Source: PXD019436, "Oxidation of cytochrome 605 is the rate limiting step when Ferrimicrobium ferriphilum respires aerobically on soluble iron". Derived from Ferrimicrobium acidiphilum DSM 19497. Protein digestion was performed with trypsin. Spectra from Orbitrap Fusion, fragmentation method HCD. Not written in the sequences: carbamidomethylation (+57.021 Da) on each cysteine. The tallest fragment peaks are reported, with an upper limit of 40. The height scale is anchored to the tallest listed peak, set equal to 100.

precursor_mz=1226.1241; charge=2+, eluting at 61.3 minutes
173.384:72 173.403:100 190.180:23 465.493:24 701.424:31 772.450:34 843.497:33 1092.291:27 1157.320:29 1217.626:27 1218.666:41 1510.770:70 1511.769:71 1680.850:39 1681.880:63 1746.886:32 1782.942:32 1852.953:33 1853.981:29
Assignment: GADGLNAATGIYEDLFAAGVIDAVK
Certainty: 0.90
Calculated mass: 2450.2329 Da | Explained intensity: 47% | Backbone bonds with an ion: 7 of 24 | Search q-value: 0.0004 | Protein match: Chaperonin GroEL (groL2, A0A0D8FWT3) | Protein positions: 475-499 | Organism: Ferrimicrobium acidiphilum | Peptide ends: one end was not made by the enzyme | Order not shown by the fragments: G1-A7, A8-T9, G10-I11, Y12-E13, D14-F16, G19-K25
Ions assigned: [(701.42, "y7+"), (772.45, "y8+"), (843.50, "y9+"), (1218.67, "y12+"), (1510.77, "y14+"), (1680.85, "y16+"), (1852.95, "y18+"), (1217.63, "precursor-NH3++"), (1511.77, "y14+ isotope")]